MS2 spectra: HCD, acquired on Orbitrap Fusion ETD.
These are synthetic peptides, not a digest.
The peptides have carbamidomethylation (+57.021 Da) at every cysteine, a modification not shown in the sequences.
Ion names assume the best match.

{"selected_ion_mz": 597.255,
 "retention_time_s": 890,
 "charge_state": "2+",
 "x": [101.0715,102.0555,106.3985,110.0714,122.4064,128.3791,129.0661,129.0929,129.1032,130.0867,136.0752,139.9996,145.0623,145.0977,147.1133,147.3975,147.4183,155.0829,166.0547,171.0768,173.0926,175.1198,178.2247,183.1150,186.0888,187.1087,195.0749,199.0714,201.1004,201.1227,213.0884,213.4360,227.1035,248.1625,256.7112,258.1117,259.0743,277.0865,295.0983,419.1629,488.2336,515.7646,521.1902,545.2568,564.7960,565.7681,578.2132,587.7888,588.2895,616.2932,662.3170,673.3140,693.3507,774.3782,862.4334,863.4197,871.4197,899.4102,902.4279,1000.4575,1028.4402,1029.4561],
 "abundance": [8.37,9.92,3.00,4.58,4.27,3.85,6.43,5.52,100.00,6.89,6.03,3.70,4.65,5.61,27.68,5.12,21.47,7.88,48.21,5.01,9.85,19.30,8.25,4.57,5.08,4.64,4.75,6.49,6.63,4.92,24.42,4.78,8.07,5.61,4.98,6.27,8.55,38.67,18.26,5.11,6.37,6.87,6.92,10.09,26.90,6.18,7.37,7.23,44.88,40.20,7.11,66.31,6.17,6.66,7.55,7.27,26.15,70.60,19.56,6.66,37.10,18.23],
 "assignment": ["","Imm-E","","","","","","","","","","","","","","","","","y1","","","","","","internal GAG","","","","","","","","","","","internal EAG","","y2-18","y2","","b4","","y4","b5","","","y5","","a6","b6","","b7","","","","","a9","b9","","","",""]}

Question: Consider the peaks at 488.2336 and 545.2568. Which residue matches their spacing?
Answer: The match is glycine (G): gap 57.0232, residue mass 57.0215.

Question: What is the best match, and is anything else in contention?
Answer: MREAGAGPEEM[Oxidation]
Probability correct: 99%